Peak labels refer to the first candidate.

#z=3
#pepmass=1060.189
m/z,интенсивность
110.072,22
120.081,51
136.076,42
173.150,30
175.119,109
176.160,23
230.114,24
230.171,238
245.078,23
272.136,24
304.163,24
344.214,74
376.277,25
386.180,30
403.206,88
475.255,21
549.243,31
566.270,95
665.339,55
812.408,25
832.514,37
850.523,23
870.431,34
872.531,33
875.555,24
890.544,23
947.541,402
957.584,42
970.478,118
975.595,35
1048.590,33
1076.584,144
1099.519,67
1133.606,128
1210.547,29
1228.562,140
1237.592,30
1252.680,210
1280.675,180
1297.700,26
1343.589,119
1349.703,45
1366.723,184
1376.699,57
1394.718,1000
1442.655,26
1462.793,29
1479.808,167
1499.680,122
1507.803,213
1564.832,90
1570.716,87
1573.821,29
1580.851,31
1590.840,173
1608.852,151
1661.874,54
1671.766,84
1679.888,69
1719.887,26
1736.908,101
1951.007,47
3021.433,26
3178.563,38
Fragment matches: 175.119 [y1], 403.206 [y4], 566.270 [y5], 665.339 [y6], 812.408 [y7], 970.478 [y9], 1099.519 [y10], 1228.562 [y11], 1343.589 [y12], 1442.655 [y13], 1499.680 [y14], 1570.716 [y15], 1671.766 [y16], 344.214 [b1], 475.255 [b2], 832.514 [b3], 947.541 [b4], 1076.584 [b5], 1133.606 [b6], 1280.675 [b7], 1394.718 [b8], 1507.803 [b9], 1608.852 [b10], 1679.888 [b11], 1736.908 [b12], 1951.007 [b14], 272.136 [y2-NH3], 386.180 [y4-NH3], 549.243 [y5-NH3], 1210.547 [y11-H2O], 1376.699 [b8-H2O], 1590.840 [b10-H2O], 1661.874 [b11-H2O], 1719.887 [b12-NH3], 1048.590 [a5], 1252.680 [a7], 1366.723 [a8], 1479.808 [a9], 1580.851 [a10], 3178.563 [precursor], 230.114 [int(TAG)], 245.078 [int(DE)], 120.081 [imm(F)], 136.076 [imm(Y)], 230.171 [cleaved tag]
Candidates:
1) (tmt)-NMK(tmt)DEGFNITAGVDEETGFVYGGNR | very high, 99%
Formula: C132[13C]8H214N34[15N]2O46S
Explained intensity: 89%
Cleavages seen: 21 of 24
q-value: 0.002
Organism: Homo sapiens
Order not shown by the fragments: T17-G18, G22-N24

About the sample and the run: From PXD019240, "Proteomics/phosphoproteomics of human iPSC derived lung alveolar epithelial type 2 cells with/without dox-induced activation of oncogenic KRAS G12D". The sample material stems from Homo sapiens. Conditions of this sample: strain: iPSC line with NKX2-1 GFP and SFTPC tdTomato reporters; material: iPSC-derived alveolar epithelial type 2 cells; genotype: doxycycline-inducible KRAS G12D in AAVS1; extract: whole proteome; tmt mix: doxycycline vs vehicle. Proteolysis: trypsin. The instrument in this experiment was Q Exactive HF-X. Multiply charged fragments may be listed at their singly charged m/z, since the data were charge-deconvoluted.